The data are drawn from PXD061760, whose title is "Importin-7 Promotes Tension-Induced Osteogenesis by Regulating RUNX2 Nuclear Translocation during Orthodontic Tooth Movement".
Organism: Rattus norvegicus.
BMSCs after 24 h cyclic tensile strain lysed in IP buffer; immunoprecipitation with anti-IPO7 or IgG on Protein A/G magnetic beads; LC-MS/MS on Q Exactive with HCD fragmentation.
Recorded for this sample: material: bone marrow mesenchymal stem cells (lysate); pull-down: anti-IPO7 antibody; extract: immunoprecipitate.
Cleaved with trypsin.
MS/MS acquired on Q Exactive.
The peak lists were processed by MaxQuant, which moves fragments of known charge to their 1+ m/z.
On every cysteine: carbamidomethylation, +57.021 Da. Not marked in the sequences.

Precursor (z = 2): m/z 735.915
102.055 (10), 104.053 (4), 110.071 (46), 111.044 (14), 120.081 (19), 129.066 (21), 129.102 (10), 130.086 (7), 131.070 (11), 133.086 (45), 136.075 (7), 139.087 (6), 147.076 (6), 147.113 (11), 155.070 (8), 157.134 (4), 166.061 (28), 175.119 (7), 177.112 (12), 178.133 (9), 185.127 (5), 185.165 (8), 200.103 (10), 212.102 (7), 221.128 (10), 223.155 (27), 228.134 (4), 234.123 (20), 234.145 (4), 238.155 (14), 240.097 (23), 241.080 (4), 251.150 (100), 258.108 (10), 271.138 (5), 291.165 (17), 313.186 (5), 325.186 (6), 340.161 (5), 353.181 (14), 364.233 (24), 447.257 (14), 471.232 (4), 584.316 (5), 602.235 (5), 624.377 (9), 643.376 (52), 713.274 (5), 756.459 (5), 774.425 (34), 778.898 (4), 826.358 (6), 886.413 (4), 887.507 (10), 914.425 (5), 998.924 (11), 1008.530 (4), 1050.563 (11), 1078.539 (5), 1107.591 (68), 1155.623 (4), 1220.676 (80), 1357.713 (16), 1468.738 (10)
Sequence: LHLGYLPNQLFR
Conf.: 0.99
PTMs: none
Calculated mass: 1469.8143 Da
Explained intensity: 48%
Bond coverage: 6 of 11
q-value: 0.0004
Precursor neutral mass: 1469.815 Da
Cleavage: one end was not made by the enzyme
Order not fixed by the main ion series: L1-H2, P7-F11
Fragment assignments:
102.055 10 none
104.053 4 none
110.071 46 Imm-H
111.044 14 none
120.081 19 Imm-F
129.066 21 none
129.102 10 none
130.086 7 none
131.070 11 none
133.086 45 none
136.075 7 Imm-Y
139.087 6 none
147.076 6 none
147.113 11 none
155.070 8 none
157.134 4 none
166.061 28 none
175.119 7 y1
177.112 12 none
178.133 9 none
185.127 5 none
185.165 8 none
200.103 10 none
212.102 7 int(PN)
221.128 10 none
223.155 27 a2
228.134 4 none
234.123 20 none
234.145 4 none
238.155 14 none
240.097 23 none
241.080 4 none
251.150 100 b2
258.108 10 none
271.138 5 none
291.165 17 none
313.186 5 none
325.186 6 int(LPN)
340.161 5 int(PNQ)
353.181 14 none
364.233 24 b3
447.257 14 int(LGYL)
471.232 4 int(HLGY)
584.316 5 b5
602.235 5 none
624.377 9 none
643.376 52 none
713.274 5 none
756.459 5 none
774.425 34 y6
778.898 4 none
826.358 6 none
886.413 4 none
887.507 10 y7
914.425 5 none
998.924 11 none
1008.530 4 none
1050.563 11 y8
1078.539 5 none
1107.591 68 y9
1155.623 4 none
1220.676 80 y10
1357.713 16 none
1468.738 10 none